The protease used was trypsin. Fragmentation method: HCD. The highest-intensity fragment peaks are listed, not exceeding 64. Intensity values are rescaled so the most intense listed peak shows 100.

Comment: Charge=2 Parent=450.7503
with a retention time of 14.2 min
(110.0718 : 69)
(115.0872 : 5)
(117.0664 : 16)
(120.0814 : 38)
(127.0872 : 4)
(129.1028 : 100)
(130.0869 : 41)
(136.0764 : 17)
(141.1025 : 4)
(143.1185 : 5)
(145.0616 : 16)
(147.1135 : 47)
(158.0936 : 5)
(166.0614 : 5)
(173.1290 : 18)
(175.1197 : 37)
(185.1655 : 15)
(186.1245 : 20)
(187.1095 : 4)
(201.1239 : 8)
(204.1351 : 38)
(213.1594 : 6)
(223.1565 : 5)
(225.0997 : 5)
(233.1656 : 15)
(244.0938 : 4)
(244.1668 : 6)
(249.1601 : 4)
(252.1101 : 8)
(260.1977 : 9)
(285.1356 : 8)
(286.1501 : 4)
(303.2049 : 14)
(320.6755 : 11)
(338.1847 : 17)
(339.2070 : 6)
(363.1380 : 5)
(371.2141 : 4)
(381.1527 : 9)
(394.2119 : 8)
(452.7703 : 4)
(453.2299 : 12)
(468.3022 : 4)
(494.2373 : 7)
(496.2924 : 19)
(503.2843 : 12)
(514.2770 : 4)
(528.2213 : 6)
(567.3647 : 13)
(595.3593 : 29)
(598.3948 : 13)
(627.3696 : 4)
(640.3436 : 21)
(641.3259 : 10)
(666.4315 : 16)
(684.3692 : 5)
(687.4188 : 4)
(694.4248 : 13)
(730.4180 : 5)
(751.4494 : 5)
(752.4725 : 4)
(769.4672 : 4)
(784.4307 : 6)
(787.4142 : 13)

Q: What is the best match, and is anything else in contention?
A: IFHNELK [95%]

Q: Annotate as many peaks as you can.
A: H immonium (110.0718) | F immonium (120.0814) | y1-H2O (129.1028) | y1-NH3 (130.0869) | y1 (147.1135) | a2 (233.1656) | y2 (260.1977) | y5++ (320.6755) | internal HNE (381.1527) | y6++ (394.2119) | internal HNEL (494.2373) | y4 (503.2843) | internal FHNE (528.2213) | y5 (640.3436) | y6 (787.4142)

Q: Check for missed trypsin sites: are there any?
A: Count: 0.

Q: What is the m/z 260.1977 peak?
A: m/z 260.1977 is y2: the last 2 residues (LK), charge 1+.

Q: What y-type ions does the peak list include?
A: y1, y2, y4, y5 and y6.